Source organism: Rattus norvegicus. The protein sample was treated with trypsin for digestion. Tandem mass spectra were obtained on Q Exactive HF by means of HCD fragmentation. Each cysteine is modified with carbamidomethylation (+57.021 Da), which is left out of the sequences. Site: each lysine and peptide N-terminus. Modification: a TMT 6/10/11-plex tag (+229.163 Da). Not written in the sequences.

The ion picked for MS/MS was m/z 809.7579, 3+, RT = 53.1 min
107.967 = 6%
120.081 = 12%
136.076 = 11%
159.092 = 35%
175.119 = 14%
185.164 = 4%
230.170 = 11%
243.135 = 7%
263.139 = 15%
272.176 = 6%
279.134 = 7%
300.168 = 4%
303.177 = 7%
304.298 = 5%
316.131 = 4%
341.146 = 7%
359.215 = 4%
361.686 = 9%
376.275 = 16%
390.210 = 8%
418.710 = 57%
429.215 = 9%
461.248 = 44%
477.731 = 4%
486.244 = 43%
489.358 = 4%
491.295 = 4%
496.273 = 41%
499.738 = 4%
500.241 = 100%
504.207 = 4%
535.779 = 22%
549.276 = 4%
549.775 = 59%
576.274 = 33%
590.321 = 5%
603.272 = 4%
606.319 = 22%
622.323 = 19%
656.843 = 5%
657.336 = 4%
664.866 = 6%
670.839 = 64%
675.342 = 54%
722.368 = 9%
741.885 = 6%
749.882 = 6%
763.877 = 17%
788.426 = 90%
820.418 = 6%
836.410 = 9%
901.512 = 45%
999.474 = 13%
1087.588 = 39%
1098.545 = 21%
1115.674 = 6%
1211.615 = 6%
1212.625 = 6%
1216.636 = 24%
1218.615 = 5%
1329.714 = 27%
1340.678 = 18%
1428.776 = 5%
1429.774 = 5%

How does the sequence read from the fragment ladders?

In neutral form, the 3+ precursor at m/z 809.7579 has a mass of 2426.252 Da.

y ladder, starting at 19.018 for water plus a proton, read from the C-terminus:
y1 175.119: +156.101 = R
y? 303.177: +128.058 = a gap consistent with Q, or A + G
y? 390.210: +87.033 = S
y? 461.248: +71.038 = A
y? 576.274: +115.026 = D
y? 675.342: +99.068 = V
y? 788.426: +113.084 = L/I
y? 901.512: +113.086 = L/I
y? 1087.588: +186.076 = W
y? 1216.636: +129.048 = E
y? 1329.714: +113.078 = L/I
y? 1428.776: +99.062 = V
MH+ minus the last y ion: 998.48 = a gap, not read here

Reading from the N-terminal end, the b series starts at a proton (1.007):
b1 359.215: +358.208 = E with the terminal +229.16
b2 496.273: +137.058 = H
b4 722.368: +226.095 = a gap consistent with E + P
b5 836.410: +114.042 = N
b6 999.474: +163.064 = Y
b7 1098.545: +99.071 = V
b9 1340.678: +242.133 = a gap consistent with E + L/I

What the steps support is EH<gap 226.095>NYVLEWLLVDAS<gap 128.058>R; they leave the rest open. Read L as L or I.

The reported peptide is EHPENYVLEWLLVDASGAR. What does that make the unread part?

PE weighs 226.095, for the gap of 226.095.
GA weighs 128.059, for the gap of 128.058.
The peptide's calculated mass is 2426.243 Da.

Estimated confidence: very strong, 99%
Ion assignments:
175.119,y1
303.177,y3
390.210,y4
461.248,y5
576.274,y6
675.342,y7
788.426,y8
901.512,y9
1087.588,y10
1216.636,y11
1329.714,y12
1428.776,y13
359.215,b1
496.273,b2
722.368,b4
361.686,b4^2
836.410,b5
418.710,b5^2
999.474,b6
500.241,b6^2
1098.545,b7
549.775,b7^2
606.319,b8^2
1340.678,b9
670.839,b9^2
763.877,b10^2
820.418,b11^2
657.336,y7-18
656.843,y12-17^2
243.135,internal LE
263.139,internal YV
316.131,internal EW
341.146,internal PEN
429.215,internal LEW
504.207,internal PENY
136.076,imm. Y
159.092,imm. W
230.170,tag ion
1429.774,y13 isotope